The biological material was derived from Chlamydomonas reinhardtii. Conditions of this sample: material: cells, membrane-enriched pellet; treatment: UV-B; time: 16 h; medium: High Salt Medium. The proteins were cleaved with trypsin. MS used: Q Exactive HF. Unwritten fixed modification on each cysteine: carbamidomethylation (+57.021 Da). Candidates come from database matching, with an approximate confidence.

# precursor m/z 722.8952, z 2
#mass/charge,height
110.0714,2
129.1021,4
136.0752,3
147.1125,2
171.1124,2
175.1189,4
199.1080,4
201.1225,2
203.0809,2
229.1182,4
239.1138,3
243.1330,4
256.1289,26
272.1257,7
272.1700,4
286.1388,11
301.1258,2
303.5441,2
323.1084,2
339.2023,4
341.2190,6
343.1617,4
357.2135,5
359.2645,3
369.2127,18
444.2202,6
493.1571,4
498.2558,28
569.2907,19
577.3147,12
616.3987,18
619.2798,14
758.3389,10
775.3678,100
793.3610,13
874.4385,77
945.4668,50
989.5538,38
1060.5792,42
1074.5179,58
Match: IDGVANCVGSIVLK (secure)
PTMs: only the fixed ones | Molecular formula: C62H109N17O20S | Intensity explained: 14% | Bond coverage: 6 of 13 | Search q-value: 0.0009 | Protein match: Ketoreductase domain-containing protein (CHLRE_01g028600v5, A8HQC2) | Location: 95-108 | Taxon: Chlamydomonas reinhardtii | Neutral mass: 1443.776 Da | Residues the ladder does not order: I1-D2, A5-V8, G9-I11, V12-L13
Peaks accounted for: y_1-18 = 129.10, y_1 = 147.11, a_2 = 201.12, b_2 = 229.12, b_3 = 286.14, y_3 = 359.26, y_6 = 616.40, y_10 = 1060.58